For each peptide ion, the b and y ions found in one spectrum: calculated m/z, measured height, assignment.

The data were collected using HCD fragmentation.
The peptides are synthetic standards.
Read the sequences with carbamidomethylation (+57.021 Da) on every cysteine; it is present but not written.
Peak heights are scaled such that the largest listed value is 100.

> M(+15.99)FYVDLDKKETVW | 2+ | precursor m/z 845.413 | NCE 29
205.097 29 y1
295.111 100 b2
304.166 15 y2
458.174 100 b3
557.243 12 b4
567.295 4 y9++
616.830 6 y10++
643.310 5 b10++
662.351 13 y5
693.834 10 b11++
698.361 18 y11++
743.368 23 b12++
771.896 3 y12++
785.354 4 b6
790.446 16 y6
900.381 5 b7
905.473 11 y7
1018.557 12 y8
1133.584 26 y9
1156.571 3 b9
1232.652 22 y10
1285.613 4 b10
1386.661 3 b11
1395.715 14 y11
1542.784 2 y12

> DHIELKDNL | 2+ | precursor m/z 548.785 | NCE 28
132.102 4 y1
246.145 4 y2
253.093 100 b2
361.172 2 y3
366.177 27 b3
426.217 7 b7++
483.238 14 b8++
489.267 12 y4
491.272 19 y8++
495.220 16 b4
602.351 15 y5
608.304 16 b5
731.393 32 y6
736.399 4 b6
844.477 36 y7
851.426 8 b7
965.469 2 b8

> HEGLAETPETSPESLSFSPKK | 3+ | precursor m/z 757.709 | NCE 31
147.113 11 y1
267.109 23 b2
275.208 3 y2
324.130 5 b3
369.674 6 b7++
372.261 24 y3
418.201 3 b8++
437.214 14 b4
459.293 14 y4
482.722 3 b9++
508.251 15 b5
533.246 8 b10++
560.306 63 y10++
603.822 11 y11++
606.361 9 y5
637.294 41 b6
654.346 5 y12++
693.393 28 y6
738.342 100 b7
767.393 28 y14++
806.477 10 y7
817.917 5 y15++
835.394 3 b8
893.509 35 y8
964.437 32 b9
1022.552 15 y9
1065.485 10 b10
1119.604 91 y10
1152.517 24 b11
1206.636 22 y11
1307.684 16 y12
1436.727 3 y13
1533.780 6 y14

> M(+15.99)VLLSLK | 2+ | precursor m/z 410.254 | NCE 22
147.113 12 y1
247.111 27 b2
260.197 6 y2
287.202 5 y5++
347.229 25 y3
360.195 19 b3
460.313 36 y4
473.279 4 b4
560.311 3 b5
573.397 100 y5
672.465 15 y6

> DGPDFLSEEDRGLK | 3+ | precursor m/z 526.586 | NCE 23
173.056 18 b2
270.108 3 b3
385.135 6 b4
423.719 6 y7++
467.235 61 y8++
523.777 100 y9++
532.204 6 b5
597.312 61 y10++
654.825 58 y11++
703.352 67 y12++
731.862 6 y13++